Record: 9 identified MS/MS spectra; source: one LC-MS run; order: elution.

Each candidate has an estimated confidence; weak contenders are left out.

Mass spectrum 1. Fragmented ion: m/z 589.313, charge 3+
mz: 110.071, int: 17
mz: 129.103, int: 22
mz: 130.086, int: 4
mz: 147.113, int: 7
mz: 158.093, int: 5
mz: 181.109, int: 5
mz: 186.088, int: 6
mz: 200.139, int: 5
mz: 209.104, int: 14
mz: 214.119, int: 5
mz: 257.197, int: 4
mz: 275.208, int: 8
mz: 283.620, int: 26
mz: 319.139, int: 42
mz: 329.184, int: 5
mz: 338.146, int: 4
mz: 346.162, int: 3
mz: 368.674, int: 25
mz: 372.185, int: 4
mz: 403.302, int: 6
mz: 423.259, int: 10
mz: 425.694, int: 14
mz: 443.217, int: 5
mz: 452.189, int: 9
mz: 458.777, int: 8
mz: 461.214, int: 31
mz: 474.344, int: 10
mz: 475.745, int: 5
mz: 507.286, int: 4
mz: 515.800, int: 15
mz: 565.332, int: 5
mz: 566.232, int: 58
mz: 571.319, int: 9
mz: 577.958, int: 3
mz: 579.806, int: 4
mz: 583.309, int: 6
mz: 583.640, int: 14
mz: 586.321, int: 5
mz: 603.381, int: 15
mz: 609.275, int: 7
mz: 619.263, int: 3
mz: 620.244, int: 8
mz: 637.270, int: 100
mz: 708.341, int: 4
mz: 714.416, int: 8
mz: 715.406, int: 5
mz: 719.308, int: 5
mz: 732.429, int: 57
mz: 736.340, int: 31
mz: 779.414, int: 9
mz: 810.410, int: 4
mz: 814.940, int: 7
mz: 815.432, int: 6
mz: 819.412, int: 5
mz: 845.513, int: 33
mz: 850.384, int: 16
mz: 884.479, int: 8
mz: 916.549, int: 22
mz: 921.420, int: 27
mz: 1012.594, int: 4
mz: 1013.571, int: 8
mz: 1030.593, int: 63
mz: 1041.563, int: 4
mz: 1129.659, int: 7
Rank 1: HAENNAVNAIEEAKKK
Match probability: 99%
Lower-ranked matches: n/a
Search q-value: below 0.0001 | Measured neutral mass: 1764.917 Da | Residues whose order the peaks leave open: none
What each peak is:
b6 637.270
y9 1030.593
b5 566.232
y6 732.429
b6²⁺ 319.139
y7 845.513
b7 736.340
b9²⁺ 461.214
b9 921.420
b5²⁺ 283.620
b7²⁺ 368.674
y8 916.549
y1-H2O 129.103
imm(H) 110.071
b8 850.384
y9²⁺ 515.800
y5 603.381
p-NH3³⁺ 583.640
b2 209.104
b8²⁺ 425.694
y4 474.344
y7²⁺ 423.259
b4 452.189
y14²⁺ 779.414
y6-H2O 714.416
y8²⁺ 458.777
y9-NH3 1013.571
y2 275.208
b6-NH3 620.244
y1 147.113
y10 1129.659
a6 609.275
y15²⁺ 814.940
internal NA 186.088
y3 403.302
p-H2O³⁺ 583.309
internal AK 200.139
y10²⁺ 565.332
internal AIEE 443.217
y6-NH3 715.406
internal NA-CO 158.093
internal VN 214.119
a2 181.109
b7-NH3 719.308
internal EAK 329.184
y2-H2O 257.197
a7 708.341
y1-NH3 130.086
y9-NH3²⁺ 507.286
b3 338.146
b15²⁺ 810.410
b6-H2O 619.263

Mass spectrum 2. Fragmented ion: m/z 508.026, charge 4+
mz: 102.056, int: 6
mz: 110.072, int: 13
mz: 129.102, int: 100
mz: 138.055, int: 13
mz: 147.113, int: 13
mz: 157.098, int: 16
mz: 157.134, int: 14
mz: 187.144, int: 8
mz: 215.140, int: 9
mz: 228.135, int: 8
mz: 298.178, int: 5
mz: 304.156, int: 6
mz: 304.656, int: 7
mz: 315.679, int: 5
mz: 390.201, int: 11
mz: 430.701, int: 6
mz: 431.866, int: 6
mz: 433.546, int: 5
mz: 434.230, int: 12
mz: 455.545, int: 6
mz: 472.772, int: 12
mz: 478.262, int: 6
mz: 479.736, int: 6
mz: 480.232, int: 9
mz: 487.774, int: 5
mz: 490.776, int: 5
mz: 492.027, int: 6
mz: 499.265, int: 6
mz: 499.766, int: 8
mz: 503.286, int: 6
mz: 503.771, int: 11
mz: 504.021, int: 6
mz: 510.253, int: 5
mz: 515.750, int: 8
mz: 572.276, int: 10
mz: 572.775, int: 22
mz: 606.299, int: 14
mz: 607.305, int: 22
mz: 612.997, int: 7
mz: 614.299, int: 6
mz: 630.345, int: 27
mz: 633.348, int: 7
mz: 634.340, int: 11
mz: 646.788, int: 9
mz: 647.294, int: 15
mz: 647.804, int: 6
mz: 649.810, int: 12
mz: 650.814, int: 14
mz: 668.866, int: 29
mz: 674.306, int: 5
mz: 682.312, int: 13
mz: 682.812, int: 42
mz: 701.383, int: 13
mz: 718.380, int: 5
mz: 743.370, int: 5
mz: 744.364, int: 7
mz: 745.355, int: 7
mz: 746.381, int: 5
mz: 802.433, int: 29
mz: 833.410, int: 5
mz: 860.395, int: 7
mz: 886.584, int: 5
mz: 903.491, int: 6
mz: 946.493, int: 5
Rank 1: KHM[Oxidation]KSDIVKLDNTINEK
Match probability: 90%
Lower-ranked matches: n/a
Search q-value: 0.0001 | Measured neutral mass: 2028.075 Da | Residues whose order the peaks leave open: H2-S5, I7-V8, N12-T13, N15-E16
What each peak is:
y1-H2O 129.102
y12²⁺ 701.383
imm(H) 110.072
y1 147.113
y3 390.201
y16³⁺ 634.340
p-NH3⁴⁺ 503.771
b8²⁺ 478.262
imm(E) 102.056
p-NH3⁴⁺+i 504.021
y4 503.286
p-CH4SO⁴⁺ 492.027
b6 743.370
y7 833.410
y8 946.493
y6 718.380

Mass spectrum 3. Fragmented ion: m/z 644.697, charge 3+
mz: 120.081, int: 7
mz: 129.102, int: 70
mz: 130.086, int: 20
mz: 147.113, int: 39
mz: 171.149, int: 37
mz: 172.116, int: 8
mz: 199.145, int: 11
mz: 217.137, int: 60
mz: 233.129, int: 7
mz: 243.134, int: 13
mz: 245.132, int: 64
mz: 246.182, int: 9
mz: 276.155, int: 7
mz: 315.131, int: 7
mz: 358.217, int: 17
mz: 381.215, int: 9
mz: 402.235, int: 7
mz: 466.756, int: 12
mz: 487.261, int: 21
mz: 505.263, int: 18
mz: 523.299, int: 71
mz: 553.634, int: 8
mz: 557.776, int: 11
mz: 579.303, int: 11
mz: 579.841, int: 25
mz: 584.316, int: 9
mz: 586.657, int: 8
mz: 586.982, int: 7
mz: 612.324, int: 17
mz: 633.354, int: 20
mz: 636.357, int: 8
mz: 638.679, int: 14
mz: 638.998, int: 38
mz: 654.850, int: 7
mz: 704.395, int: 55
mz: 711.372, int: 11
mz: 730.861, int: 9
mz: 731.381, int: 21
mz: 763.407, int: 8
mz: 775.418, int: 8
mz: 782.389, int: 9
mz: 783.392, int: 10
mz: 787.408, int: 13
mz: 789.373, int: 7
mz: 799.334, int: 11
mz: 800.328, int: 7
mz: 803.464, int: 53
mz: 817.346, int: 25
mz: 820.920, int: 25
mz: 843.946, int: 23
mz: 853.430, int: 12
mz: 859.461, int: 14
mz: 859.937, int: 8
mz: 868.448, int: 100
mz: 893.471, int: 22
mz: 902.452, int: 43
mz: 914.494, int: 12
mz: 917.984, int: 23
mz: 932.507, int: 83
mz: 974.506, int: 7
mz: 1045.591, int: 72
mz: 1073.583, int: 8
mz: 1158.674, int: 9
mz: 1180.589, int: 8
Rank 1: LRENAFKDENKDLLVK
Match probability: 90%
Lower-ranked matches: n/a
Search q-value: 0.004 | Measured neutral mass: 1931.069 Da | Residues whose order the peaks leave open: L1-A5, E9-D12
What each peak is:
y1-H2O 129.102
y1 147.113
b14²⁺ 843.946
b15²⁺ 893.471
b6 731.381
y1-NH3 130.086
b13²⁺ 787.408
y2 246.182
b12²⁺ 730.861
b5 584.316
y9 1073.583
imm(F) 120.081
b8 974.506
Further peaks fit a co-eluting peptide: MLIEVAKTQEK (2+, m/z 645.36): b2 245.132, y2 276.155, b3 358.217, b4 487.261, y4 505.263, y5 633.354, y6 704.395, y7 803.464, y8 932.507, y9 1045.591, y10 1158.674

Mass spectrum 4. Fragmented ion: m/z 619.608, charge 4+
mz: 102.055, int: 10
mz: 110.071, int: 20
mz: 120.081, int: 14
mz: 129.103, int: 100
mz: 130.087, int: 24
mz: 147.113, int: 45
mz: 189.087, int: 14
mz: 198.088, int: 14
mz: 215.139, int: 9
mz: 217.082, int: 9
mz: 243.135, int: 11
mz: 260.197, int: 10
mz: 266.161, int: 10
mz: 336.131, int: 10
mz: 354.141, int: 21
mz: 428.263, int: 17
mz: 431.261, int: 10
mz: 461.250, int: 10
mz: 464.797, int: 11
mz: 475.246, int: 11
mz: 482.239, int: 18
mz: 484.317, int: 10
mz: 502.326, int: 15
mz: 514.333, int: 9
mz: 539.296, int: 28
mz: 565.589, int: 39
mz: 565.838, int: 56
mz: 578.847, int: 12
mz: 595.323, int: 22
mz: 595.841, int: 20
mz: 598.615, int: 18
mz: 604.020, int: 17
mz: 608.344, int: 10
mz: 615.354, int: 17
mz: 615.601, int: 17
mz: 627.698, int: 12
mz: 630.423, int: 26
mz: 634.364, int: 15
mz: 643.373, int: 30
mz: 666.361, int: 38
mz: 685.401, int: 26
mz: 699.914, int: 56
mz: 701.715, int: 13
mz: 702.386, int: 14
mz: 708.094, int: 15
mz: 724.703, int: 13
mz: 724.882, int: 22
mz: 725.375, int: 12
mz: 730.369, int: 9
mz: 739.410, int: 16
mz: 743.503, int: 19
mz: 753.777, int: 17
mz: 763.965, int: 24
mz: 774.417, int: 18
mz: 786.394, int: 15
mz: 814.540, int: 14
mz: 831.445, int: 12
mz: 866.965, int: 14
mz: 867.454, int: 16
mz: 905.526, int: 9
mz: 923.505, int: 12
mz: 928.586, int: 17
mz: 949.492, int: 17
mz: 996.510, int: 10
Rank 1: SEHKIAPWKIEEVNALKELLK
Match probability: 99%
Lower-ranked matches: n/a
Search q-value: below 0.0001 | Measured neutral mass: 2474.403 Da | Residues whose order the peaks leave open: S1-E2, P7-W8
What each peak is:
y1-H2O 129.103
y19⁴⁺+i 565.838
y12²⁺ 699.914
y1 147.113
y19⁴⁺ 565.589
b6 666.361
y11²⁺ 643.373
b9²⁺ 539.296
y5 630.423
y1-NH3 130.087
y13²⁺ 763.965
b12²⁺ 724.882
b5 595.323
b3 354.141
imm(H) 110.071
b10²⁺ 595.841
y6 743.503
b13²⁺ 774.417
b4 482.239
y8 928.586
y19³⁺ 753.777
p-NH3⁴⁺ 615.354
b8 949.492
y15³⁺ 604.020
p-NH3⁴⁺+i 615.601
b19³⁺ 739.410
y4 502.326
y18³⁺ 708.094
y11-H2O²⁺ 634.364
b15²⁺ 866.965
y7 814.540
a2 189.087
b18³⁺ 701.715
b14²⁺ 831.445
y10²⁺ 578.847
y16³⁺ 627.698
b16²⁺ 923.505
y8²⁺ 464.797
b8²⁺ 475.246
internal IE 243.135
internal HK 266.161
imm(E) 102.055
b3-H2O 336.131
y4-H2O 484.317
y2 260.197
y9²⁺ 514.333
y15²⁺ 905.526
b2 217.082
internal IE-CO 215.139

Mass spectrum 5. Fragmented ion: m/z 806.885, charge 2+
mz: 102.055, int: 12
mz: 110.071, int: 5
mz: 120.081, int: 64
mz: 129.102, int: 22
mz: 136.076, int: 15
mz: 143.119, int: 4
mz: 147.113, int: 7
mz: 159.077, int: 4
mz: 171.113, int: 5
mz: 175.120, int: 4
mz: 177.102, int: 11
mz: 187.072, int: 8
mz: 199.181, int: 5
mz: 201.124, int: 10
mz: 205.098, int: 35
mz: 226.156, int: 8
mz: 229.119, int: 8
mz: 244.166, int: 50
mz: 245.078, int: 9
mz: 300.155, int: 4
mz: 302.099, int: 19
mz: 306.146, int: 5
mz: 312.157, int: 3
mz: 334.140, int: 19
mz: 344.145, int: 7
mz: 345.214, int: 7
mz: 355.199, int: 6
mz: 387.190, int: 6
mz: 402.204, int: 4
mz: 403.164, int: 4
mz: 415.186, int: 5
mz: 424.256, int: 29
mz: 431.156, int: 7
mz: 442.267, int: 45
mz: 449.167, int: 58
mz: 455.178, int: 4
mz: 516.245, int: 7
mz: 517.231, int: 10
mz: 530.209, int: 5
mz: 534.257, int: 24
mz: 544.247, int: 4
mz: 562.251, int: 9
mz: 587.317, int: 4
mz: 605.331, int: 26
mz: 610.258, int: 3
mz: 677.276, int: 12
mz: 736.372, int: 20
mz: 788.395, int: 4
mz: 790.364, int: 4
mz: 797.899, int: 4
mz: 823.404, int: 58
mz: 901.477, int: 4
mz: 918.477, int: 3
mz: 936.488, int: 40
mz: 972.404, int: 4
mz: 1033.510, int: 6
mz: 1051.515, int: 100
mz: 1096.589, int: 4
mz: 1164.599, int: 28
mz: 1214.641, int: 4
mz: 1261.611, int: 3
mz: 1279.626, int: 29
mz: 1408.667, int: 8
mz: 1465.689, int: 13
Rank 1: FGEDIDLSMYPTPK
Match probability: 99%
Lower-ranked matches: n/a
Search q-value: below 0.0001 | Measured neutral mass: 1611.755 Da | Residues whose order the peaks leave open: none
What each peak is:
y9 1051.515
imm(F) 120.081
y7 823.404
b4 449.167
y2 244.166
y4 442.267
y8 936.488
b2 205.098
y11 1279.626
y4-H2O 424.256
y10 1164.599
y5 605.331
a5 534.257
y1-H2O 129.102
y6 736.372
internal GED 302.099
b3 334.140
imm(Y) 136.076
y13 1465.689
b6 677.276
imm(E) 102.055
a2 177.102
internal LS 201.124
internal ED 245.078
b5 562.251
internal GE 187.072
y12 1408.667
internal DI 229.119
y2-H2O 226.156
y1 147.113
b4-H2O 431.156
y3 345.214
internal DID 344.145
y9-H2O 1033.510
internal GEDI 415.186
a3 306.146
internal GE-CO 159.077
b7 790.364
y5-H2O 587.317
y11-H2O 1261.611
y8-H2O 918.477

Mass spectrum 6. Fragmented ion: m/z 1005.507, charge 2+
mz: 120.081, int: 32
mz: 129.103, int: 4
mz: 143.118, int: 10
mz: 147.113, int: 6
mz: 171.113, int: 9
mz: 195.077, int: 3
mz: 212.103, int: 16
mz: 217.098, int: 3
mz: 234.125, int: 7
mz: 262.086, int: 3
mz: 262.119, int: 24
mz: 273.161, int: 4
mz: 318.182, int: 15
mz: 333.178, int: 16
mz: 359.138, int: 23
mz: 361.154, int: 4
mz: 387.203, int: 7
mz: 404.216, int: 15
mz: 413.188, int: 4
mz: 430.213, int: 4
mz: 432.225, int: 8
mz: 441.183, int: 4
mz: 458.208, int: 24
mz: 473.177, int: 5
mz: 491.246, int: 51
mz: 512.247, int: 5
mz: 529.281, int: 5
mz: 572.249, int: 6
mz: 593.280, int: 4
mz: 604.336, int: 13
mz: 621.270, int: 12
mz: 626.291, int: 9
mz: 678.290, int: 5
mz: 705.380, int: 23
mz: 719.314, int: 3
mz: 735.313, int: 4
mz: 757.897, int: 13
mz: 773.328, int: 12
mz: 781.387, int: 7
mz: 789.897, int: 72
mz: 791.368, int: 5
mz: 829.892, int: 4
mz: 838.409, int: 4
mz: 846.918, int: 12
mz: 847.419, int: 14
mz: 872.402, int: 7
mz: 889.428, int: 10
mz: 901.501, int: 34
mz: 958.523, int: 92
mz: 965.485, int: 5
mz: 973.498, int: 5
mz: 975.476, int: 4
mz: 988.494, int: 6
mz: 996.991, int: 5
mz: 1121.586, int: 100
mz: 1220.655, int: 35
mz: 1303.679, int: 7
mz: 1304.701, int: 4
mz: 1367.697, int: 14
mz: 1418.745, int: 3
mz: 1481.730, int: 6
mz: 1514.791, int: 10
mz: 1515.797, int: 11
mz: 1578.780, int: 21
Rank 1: GIFNPNM[Oxidation]VYGPVTISAGEK
Match probability: 99%
Lower-ranked matches: n/a
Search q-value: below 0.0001 | Measured neutral mass: 2008.999 Da | Residues whose order the peaks leave open: G1-I2, P11-V12, G17-E18
What each peak is:
y11 1121.586
y10 958.523
y15²⁺ 789.897
y5 491.246
y12 1220.655
y9 901.501
imm(F) 120.081
internal PNM[Oxidation]V 458.208
internal FN 262.119
y7 705.380
internal PNM[Oxidation] 359.138
y15 1578.780
internal NP 212.103
y3 333.178
b3 318.182
y4 404.216
y13 1367.697
y16²⁺+i 847.419
y15-CH4SO²⁺ 757.897
y6 604.336
b7-NH3 773.328
y16²⁺ 846.918
internal PNM[Oxidation]VY 621.270
y15-CH4SO+i 1515.797
a2 143.118
y15-CH4SO 1514.791
b8 889.428
b2 171.113
b6-NH3 626.291
b4 432.225
internal FN-CO 234.125
y15-NH3²⁺ 781.387
b8-NH3 872.402
y14 1481.730
y1 147.113
b9-CH4SO 988.494
b5 529.281
b5-NH3 512.247
internal PNM[Oxidation]VYG 678.290
p-NH3²⁺ 996.991
y1-H2O 129.103
y16-NH3²⁺ 838.409
internal NM[Oxidation]V 361.154
internal NM[Oxidation] 262.086

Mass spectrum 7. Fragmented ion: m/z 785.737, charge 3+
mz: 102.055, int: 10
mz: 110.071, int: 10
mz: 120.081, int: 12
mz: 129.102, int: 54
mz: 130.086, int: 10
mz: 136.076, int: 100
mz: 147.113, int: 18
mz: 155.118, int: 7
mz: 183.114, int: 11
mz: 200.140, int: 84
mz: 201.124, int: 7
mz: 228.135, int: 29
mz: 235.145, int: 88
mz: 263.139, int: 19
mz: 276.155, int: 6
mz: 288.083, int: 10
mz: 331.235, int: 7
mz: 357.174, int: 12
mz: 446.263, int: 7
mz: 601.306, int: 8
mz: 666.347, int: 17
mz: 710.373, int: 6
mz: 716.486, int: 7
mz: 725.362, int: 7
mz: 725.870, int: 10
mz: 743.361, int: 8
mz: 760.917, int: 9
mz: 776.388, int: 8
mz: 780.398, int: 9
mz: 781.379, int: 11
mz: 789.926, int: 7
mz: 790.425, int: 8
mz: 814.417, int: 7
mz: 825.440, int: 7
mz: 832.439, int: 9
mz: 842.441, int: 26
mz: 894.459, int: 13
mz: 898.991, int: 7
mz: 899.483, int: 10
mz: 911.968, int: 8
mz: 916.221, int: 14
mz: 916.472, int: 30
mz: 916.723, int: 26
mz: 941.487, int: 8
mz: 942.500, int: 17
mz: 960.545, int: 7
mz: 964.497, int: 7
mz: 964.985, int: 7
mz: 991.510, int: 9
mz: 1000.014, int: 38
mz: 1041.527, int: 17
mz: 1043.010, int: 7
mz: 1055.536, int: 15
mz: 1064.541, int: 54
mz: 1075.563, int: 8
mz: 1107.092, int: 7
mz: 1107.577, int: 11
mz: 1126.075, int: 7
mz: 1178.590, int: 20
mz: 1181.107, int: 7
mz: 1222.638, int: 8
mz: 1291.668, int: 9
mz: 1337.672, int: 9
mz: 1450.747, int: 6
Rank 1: NLEDSIYTKLHFLDGYGLEK
Match probability: 99%
Lower-ranked matches: n/a
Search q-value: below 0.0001 | Measured neutral mass: 2354.189 Da | Residues whose order the peaks leave open: N1-L2, T8-K9, G15-Y16, G17-L18
What each peak is:
imm(Y) 136.076
a2 200.140
y1-H2O 129.102
b9 1064.541
y17²⁺ 1000.014
b2 228.135
y14²⁺ 842.441
y10 1178.590
y1 147.113
y6 666.347
y9 1041.527
y16²⁺ 942.500
y18-H2O²⁺ 1055.536
y8 894.459
imm(F) 120.081
b3 357.174
internal SI-H2O 183.114
y7 781.379
imm(H) 110.071
y1-NH3 130.086
imm(E) 102.055
y11 1291.668
y17-NH3²⁺ 991.510
y13²⁺ 760.917
internal SI 201.124
y15²⁺ 898.991
y4 446.263
y2 276.155

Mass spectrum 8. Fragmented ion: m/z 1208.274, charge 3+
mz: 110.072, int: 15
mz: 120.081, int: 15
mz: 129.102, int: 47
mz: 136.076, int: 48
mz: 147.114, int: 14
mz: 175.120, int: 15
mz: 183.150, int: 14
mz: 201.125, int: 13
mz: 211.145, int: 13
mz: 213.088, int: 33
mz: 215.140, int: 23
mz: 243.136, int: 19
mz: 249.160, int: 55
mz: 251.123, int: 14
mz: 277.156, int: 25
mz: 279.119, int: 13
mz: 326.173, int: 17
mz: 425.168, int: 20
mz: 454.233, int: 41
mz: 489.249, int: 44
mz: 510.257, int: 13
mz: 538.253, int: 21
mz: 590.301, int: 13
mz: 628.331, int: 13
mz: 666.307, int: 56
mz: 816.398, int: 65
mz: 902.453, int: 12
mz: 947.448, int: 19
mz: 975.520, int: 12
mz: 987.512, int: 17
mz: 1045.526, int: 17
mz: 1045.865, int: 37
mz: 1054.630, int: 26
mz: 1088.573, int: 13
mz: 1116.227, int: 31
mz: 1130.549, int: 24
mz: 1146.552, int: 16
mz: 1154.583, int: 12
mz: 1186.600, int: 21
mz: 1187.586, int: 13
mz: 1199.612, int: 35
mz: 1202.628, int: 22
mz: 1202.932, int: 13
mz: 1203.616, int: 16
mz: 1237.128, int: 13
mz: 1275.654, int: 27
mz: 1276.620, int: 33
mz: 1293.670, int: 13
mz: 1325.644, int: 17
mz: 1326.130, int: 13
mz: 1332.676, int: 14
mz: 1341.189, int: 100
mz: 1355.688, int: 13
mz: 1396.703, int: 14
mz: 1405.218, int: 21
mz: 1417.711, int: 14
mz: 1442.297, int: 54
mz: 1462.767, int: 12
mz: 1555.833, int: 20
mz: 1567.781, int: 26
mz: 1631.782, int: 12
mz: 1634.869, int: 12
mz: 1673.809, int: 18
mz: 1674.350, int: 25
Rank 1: YIPDPDLQPIVLNNNWVEKVEAQMPETPMNK
Match probability: 90%
Lower-ranked matches: n/a
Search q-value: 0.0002 | Measured neutral mass: 3621.800 Da | Residues whose order the peaks leave open: Y1-I2, P3-L7, P9-V11, L12-V17, E18-E21, P25-E26, P28-N30
What each peak is:
y23²⁺ 1341.189
y7 816.398
a2 249.160
imm(Y) 136.076
y1-H2O 129.102
y4 489.249
internal PDLQ 454.233
y29³⁺ 1116.227
b27²⁺ 1567.781
b2 277.156
y20²⁺ 1186.600
y9²⁺ 538.253
y24²⁺ 1405.218
internal PDPD 425.168
y8 947.448
y29²⁺ 1673.809
internal IPD 326.173
y10 1146.552
y23-NH3²⁺ 1332.676
y1 147.114
y24-NH3²⁺ 1396.703
y5 590.301
y14 1631.782

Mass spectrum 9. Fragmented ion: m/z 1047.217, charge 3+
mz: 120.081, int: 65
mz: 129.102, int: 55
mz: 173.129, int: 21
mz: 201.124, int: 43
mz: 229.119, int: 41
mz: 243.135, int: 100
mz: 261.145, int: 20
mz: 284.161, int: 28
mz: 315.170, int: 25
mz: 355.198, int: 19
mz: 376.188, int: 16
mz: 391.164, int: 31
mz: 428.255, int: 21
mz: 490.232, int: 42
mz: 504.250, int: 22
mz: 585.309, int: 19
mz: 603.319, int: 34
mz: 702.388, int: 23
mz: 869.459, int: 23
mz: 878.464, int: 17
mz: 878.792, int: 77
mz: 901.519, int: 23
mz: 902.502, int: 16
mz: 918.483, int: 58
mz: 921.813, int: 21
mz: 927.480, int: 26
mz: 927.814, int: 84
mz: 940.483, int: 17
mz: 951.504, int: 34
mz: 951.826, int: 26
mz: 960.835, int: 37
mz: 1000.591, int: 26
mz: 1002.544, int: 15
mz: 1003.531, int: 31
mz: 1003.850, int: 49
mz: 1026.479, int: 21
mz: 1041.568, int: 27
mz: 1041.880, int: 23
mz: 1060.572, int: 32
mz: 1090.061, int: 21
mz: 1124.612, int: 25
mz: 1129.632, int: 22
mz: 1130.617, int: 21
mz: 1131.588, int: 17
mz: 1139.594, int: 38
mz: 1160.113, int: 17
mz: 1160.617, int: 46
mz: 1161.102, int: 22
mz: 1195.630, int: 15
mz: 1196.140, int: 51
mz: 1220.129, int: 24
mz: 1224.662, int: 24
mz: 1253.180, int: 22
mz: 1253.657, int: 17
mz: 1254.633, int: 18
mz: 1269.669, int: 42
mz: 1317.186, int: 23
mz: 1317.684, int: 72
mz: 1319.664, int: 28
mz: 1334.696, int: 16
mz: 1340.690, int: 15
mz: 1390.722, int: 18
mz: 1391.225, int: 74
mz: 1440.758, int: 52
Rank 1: ISTAMVVKAVEFSEGAKEKIEAAGGEFVEL
Match probability: 90%
Lower-ranked matches: n/a
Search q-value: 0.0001 | Measured neutral mass: 3138.629 Da | Residues whose order the peaks leave open: I1-S2, T3-M5, K8-A9, F12-K19, I20-E21, G24-E26, E29-L30
What each peak is:
y2-H2O 243.135
imm(F) 120.081
b22²⁺+i 1160.617
b2 201.124
b6 603.319
internal STAM 391.164
b19²⁺ 1003.531
b3-H2O 284.161
b10 1000.591
b21²⁺ 1124.612
b9 901.519
b7 702.388
b26²⁺ 1317.186
b5 504.250
b11 1129.632
a2 173.129
internal KAVE 428.255
y2 261.145
b4-H2O 355.198
b6-H2O 585.309
b27²⁺ 1390.722
b22²⁺ 1160.113
internal VEF 376.188
b23²⁺ 1195.630

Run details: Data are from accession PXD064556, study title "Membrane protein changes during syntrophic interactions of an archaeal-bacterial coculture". The study covers Nitratidesulfovibrio vulgaris str. Hildenborough and Methanococcus maripaludis S2. Sample details: treatment: monoculture; material: whole cells; medium: CCMA medium, anaerobic, 37 °C; time: stationary phase. For digestion, trypsin was used. The measurements used Orbitrap Exploris 480 as the mass spectrometer and HCD for fragmentation.